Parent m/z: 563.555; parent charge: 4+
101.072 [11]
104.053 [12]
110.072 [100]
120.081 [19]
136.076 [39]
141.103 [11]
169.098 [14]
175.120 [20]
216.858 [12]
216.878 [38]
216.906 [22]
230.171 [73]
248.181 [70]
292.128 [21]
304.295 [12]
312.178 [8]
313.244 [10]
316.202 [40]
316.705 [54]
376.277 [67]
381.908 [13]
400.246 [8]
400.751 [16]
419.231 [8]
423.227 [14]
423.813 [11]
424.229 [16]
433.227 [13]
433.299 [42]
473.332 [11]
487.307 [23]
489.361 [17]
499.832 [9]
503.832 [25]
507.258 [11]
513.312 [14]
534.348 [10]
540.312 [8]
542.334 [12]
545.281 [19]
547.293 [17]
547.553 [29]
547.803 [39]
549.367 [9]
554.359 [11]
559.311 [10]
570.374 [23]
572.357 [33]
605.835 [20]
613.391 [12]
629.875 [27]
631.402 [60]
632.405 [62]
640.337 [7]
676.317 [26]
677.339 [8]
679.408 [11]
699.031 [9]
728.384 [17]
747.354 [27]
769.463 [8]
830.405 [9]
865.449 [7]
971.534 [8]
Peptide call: [+229.1629]-EDAMAM[+15.9949]VDHC[+57.0215]LK[+229.1629]K[+229.1629] - 95%
Elemental formula: C87[13C]12H166N21[15N]3O28S3
Intensity explained: 36%
Cleavages seen: 9 of 12
From protein: Matrin-3 (Matr3, P43244)
Position in protein: 543-555
Protein's organism: Rattus norvegicus
Precursor neutral mass: 2250.191 Da
Order taken from the database: E1-A3, L11-K12
Peak labels: 110.072: immonium H, 230.171: tag ion, 376.277: y1, 547.803: precursor-CH4SO++++ isotope, 572.357: y5++, 547.553: precursor-CH4SO++++, 629.875: y6++, 747.354: b5, 676.317: b4, 503.832: y4++, 545.281: b3, 381.908: y5+++, 104.053: immonium M, 423.813: y3++, 679.408: y7++

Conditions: The origin of the sample is Rattus norvegicus. Recorded for this sample: material: adenohypophysis; multiplexed conditions: negative control and GnRH (gonadorelin) treated. The peptides result from digestion with trypsin. Fragmentation by HCD; spectra measured on Q Exactive HF.